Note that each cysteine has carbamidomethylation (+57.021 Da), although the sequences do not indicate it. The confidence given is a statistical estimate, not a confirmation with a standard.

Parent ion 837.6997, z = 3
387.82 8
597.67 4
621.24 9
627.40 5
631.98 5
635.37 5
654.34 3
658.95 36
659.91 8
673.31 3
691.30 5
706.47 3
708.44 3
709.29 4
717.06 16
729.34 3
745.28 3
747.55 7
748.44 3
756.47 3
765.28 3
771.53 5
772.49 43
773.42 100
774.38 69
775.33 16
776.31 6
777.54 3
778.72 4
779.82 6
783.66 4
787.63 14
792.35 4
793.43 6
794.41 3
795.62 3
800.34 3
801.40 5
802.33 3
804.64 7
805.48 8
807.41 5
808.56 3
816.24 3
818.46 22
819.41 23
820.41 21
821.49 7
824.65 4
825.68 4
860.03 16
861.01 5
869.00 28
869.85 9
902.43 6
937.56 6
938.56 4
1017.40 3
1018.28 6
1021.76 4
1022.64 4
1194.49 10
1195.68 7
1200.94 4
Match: no confident match
Measured neutral mass: 2510.077 Da

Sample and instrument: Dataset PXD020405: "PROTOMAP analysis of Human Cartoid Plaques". The sample under study is from Homo sapiens. Experimental condition: material: carotid atherosclerotic plaque tissue; clinical group: carotid atherosclerosis; method: SDS-PAGE in-gel tryptic digest, label-free LC-MS/MS; fraction: gel band 4. enzyme=trypsin. Fragmentation | CID. Low-resolution MS/MS; allow 0.5 m/z on fragment masses.